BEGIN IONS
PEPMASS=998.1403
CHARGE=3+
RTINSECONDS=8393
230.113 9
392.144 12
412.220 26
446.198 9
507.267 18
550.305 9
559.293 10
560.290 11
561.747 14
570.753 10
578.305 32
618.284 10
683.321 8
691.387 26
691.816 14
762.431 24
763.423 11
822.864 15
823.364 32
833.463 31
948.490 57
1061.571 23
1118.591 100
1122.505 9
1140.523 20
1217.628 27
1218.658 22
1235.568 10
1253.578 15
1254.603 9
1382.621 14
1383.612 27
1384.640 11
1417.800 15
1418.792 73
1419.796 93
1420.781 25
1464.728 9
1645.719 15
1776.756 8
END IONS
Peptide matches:
1. VDVVHMDENTLEFDMVGIDAAIANAFR (0.99)
Molecular formula: C130H202N34O43S2 | Calculated mass: 2991.4106 Da | Precursor error: -3.9 ppm | Cleavages seen: 12 of 26 | From protein: DNA-directed RNA polymerases I and III subunit RPAC1 (Polr1c, A0A061IQH8) | Residues: 51-77 | Taxon: Cricetulus griseus | Residues the ladder does not order: V1-T10, F13-D14, M15-V16, N24-R27
Annotated peaks: internal EFD = 392.144 | y(4)+ = 507.267 | b(10)-H2O++ = 561.747 | b(10)++ = 570.753 | y(5)+ = 578.305 | b(11)-H2O++ = 618.284 | y(6)+ = 691.387 | b(12)++ = 691.816 | y(7)+ = 762.431 | b(14)++ = 822.864 | y(8)+ = 833.463 | y(9)+ = 948.490 | y(10)+ = 1061.571 | y(11)+ = 1118.591 | b(11)-H2O+ = 1235.568 | b(11)+ = 1253.578 | b(12)+ = 1382.621

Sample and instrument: Species: Cricetulus griseus. Recorded for this sample: strain: CHO-K1 (monoclonal antibody producing); material: cells; medium: SFM-II; treatment: temperature shift to 31 °C. Digestion enzyme: trypsin. Spectra were acquired by HCD fragmentation; the instrument was Orbitrap Eclipse.